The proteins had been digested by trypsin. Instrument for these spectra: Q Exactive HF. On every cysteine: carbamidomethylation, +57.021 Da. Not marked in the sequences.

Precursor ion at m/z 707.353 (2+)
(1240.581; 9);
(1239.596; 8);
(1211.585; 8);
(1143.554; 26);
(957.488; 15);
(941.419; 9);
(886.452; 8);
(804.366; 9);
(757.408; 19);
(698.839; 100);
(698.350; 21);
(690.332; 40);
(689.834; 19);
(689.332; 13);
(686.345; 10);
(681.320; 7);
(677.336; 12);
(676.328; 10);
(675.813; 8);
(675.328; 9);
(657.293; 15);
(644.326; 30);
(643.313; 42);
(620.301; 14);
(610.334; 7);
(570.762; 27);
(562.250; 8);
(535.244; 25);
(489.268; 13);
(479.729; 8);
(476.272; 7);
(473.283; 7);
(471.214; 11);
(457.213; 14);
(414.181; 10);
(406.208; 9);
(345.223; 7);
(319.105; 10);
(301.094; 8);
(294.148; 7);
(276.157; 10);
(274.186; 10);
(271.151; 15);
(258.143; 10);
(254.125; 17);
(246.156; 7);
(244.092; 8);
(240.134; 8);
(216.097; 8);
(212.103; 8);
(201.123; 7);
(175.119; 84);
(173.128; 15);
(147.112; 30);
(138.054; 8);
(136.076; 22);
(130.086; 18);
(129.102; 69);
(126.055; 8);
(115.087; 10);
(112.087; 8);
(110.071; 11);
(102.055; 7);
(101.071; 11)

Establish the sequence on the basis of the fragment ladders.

Precursor record: m/z 707.353 | charge 2+ | neutral mass 1412.691 Da.

y ladder, read from the C-terminal end, beginning with water plus a proton (19.018):
y1 175.119: +156.101 = R
y2 274.186: +99.067 = V
y3 345.223: +71.037 = A
y4 473.283: +128.060 = Q
y5 610.334: +137.051 = H
y6 757.408: +147.074 = F
y7 886.452: +129.044 = E
y8 957.488: +71.036 = A
y ion 1143.554: +186.066 = a gap consistent with W, or A + D, or E + G
What remains between the final y ion and the whole peptide (MH+)? 270.14 = a gap consistent with N + R

In the b series, reading runs from the N-terminus and begins at a proton (1.007):
b2 271.151: +270.144 = a gap consistent with N + R
b ion 457.213: +186.062 = a gap consistent with W, or A + D, or E + G
b ion 657.293: +200.080 = a gap consistent with A + E
b ion 804.366: +147.073 = F
b ion 941.419: +137.053 = H
b ion 1239.596: +298.177 = residues left unassigned
From the end of the b ladder to the whole peptide (MH+, less water): 156.09 = R

Reading, N- to C-terminus: [270.144][186.062]AEFHQAVR (unresolved stretches are given as masses).

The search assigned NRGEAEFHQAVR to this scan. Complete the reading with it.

NR accounts for the 270.144 gap (calc. 270.144).
GE accounts for the 186.062 gap (calc. 186.064).
The peptide's calculated mass is 1412.691 Da.

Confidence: 99%
What each peak is:
| m/z | ion |
|---|---|
| 101.071 | imm(Q) |
| 102.055 | imm(E) |
| 110.071 | imm(H) |
| 112.087 | imm(R-NH3) |
| 175.119 | y_1 |
| 254.125 | b_2-NH3 |
| 271.151 | b_2 |
| 274.186 | y_2 |
| 345.223 | y_3 |
| 457.213 | b_4 |
| 471.214 | b_8 2+ |
| 473.283 | y_4 |
| 535.244 | b_9 2+ |
| 562.250 | b_10-NH3 2+ |
| 570.762 | b_10 2+ |
| 610.334 | y_5 |
| 620.301 | b_11 2+ |
| 657.293 | b_6 |
| 698.350 | prec-H2O 2+ |
| 698.839 | prec-NH3 2+ |
| 757.408 | y_6 |
| 804.366 | b_7 |
| 886.452 | y_7 |
| 941.419 | b_8 |
| 957.488 | y_8 |
| 1143.554 | y_10 |
| 1211.585 | a_11 |
| 1239.596 | b_11 |